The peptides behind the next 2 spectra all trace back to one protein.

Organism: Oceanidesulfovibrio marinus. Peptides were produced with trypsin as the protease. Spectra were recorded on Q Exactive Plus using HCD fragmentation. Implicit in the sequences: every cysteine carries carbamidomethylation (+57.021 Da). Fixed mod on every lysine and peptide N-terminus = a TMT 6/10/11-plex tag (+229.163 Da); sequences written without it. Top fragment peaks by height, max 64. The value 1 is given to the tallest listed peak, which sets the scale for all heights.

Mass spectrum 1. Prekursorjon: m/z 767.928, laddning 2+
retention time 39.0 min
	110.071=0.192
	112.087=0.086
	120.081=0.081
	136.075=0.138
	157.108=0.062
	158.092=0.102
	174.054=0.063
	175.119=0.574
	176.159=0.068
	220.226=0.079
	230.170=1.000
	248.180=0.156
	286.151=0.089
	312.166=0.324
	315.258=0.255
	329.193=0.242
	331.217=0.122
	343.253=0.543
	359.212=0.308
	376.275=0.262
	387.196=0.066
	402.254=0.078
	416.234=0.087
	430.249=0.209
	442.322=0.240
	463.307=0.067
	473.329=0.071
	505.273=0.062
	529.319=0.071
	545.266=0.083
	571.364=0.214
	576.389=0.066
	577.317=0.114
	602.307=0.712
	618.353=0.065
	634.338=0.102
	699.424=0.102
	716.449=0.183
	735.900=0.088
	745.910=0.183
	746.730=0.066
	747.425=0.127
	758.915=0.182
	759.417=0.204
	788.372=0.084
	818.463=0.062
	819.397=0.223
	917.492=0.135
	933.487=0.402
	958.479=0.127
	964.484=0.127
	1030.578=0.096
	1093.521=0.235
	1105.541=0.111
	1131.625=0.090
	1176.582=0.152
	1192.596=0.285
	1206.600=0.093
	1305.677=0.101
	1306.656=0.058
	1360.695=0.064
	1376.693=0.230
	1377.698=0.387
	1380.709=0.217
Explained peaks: 175.119 = y_1 +R; 505.273 = y_4 +TTQ; 618.353 = y_5 +L; 964.484 = y_7 +QW[Dioxidation]; 1093.521 = y_8 +E; 1192.596 = y_9 +V; 343.253 = b_1 +L; 442.322 = b_2 +V; 571.364 = b_3 +E; 699.424 = b_4 +Q; 917.492 = b_5 +W[Dioxidation]; 1030.578 = b_6 +L; 1131.625 = b_7 +T; 157.108 = y_1-H2O; 158.092 = y_1-NH3; 286.151 = y_2-NH3; 387.196 = y_3-NH3; 819.397 = y_6-NH3; 315.258 = a_1; 758.915 = precursor-H2O(2+); 759.417 = precursor-NH3(2+); 112.087 = immonium R-NH3; 230.170 = cleaved tag
Matches:
* LVEQW[Dioxidation]LTTQR, probability 90%

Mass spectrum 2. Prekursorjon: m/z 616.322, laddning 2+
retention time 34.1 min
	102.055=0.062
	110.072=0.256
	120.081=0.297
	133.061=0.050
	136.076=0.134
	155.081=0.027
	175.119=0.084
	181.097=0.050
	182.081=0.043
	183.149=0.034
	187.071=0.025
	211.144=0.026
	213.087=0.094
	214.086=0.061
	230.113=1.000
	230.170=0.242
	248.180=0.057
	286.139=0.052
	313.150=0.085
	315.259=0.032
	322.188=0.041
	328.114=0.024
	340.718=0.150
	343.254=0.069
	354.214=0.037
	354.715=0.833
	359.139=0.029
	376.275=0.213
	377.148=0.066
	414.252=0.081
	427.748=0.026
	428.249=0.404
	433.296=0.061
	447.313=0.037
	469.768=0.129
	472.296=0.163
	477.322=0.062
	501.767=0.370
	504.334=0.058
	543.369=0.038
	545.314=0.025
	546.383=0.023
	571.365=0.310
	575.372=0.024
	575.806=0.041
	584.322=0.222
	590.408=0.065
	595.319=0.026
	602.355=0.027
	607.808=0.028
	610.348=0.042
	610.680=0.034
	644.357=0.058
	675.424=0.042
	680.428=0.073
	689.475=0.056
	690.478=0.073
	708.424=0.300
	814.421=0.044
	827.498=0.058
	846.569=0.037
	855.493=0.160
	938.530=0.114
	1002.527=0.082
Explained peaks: 133.061 = y_1 +N; 230.113 = y_2 +P; 377.148 = y_3 +M[Oxidation]; 343.254 = b_1 +L; 472.296 = b_2 +E; 571.365 = b_3 +V; 708.424 = b_4 +H; 354.715 = b_4(2+); 855.493 = b_5 +F; 428.249 = b_5(2+); 1002.527 = b_6 +M[Oxidation]; 501.767 = b_6(2+); 213.087 = y_2-NH3; 313.150 = y_3-CH4SO; 359.139 = y_3-H2O; 938.530 = b_6-CH4SO; 315.259 = a_1; 543.369 = a_3; 680.428 = a_4; 827.498 = a_5; 584.322 = precursor-CH4SO(2+); 607.808 = precursor-NH3(2+); 102.055 = immonium E; 110.072 = immonium H; 120.081 = immonium F; 230.170 = cleaved tag
Matches:
* LEVHFM[Oxidation]PN, probability 99%

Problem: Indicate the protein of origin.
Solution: Alpha-1,4 glucan phosphorylase (DQK91_00720, A0A6P1ZKK9).

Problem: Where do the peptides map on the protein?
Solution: LVEQWLTTQR (72-81), LEVHFMPN (652-659).

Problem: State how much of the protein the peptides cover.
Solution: Residues covered: 18; residues in the protein: 843; coverage: 2%.